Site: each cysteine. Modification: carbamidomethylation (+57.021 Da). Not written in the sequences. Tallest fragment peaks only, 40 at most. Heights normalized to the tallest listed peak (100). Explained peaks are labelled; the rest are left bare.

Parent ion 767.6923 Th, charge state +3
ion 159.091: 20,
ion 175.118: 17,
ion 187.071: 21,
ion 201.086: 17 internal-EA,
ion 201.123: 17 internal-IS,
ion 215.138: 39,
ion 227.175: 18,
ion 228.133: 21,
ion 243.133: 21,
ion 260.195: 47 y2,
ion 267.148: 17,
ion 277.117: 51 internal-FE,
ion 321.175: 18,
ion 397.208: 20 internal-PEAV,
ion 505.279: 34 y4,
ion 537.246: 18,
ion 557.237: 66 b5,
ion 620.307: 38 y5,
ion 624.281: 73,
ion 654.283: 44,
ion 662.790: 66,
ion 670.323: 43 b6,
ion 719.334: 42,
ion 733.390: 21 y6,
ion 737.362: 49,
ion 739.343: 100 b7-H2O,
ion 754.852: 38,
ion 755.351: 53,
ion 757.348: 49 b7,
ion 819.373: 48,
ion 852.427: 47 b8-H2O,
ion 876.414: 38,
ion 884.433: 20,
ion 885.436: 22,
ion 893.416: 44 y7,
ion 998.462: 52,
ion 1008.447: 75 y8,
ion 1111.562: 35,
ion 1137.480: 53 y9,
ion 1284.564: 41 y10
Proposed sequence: CPEAVISIFFEDCIDNMLK (high, 99%)
Elemental formula: C101H157N23O32S3
Share of listed intensity explained: 49%
Neutral mass: 2300.055 Da
Order not shown by the fragments: C1-V5, I8-F9, N16-M17, L18-K19

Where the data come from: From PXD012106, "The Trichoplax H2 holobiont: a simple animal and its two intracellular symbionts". This sample is of Trichoplax sp. H2 origin. The sample: material: whole animals. enzyme=trypsin. Tandem mass spectra were obtained on Q Exactive by means of HCD fragmentation.